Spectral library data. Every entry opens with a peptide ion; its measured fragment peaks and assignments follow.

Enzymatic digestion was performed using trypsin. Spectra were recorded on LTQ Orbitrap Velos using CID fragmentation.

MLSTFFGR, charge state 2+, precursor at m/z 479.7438
172.12 93
175.12 12 y1
197.13 41
217.14 501 a2
219.13 18
221.13 35 internal TF-CO
232.14 37 y2
233.16 11
245.13 464 b2
247.13 17
249.12 28 internal TF
314.15 11 b3-H2O
332.16 55 b3
339.67 43
348.68 156 y6-H2O++
362.20 10
379.21 154 y3
405.22 17 y7-H2O++
415.20 64 b4-H2O
419.21 23
428.19 19
433.21 40 b4
452.73 16
455.74 16
461.73 713
463.77 18
470.74 118 prec-H2O++
526.28 139 y4
540.29 12
544.26 16
552.58 28
552.92 23
553.25 11
562.27 32 b5-H2O
580.28 62 b5
587.79 11
592.32 12
623.84 24
627.32 137 y5
671.85 18
678.34 20
696.35 122 y6-H2O
704.40 26
705.40 62
714.36 999 y6
727.34 12 b6
729.46 15
809.43 19 y7-H2O
827.44 83 y7
Confidence: 0.99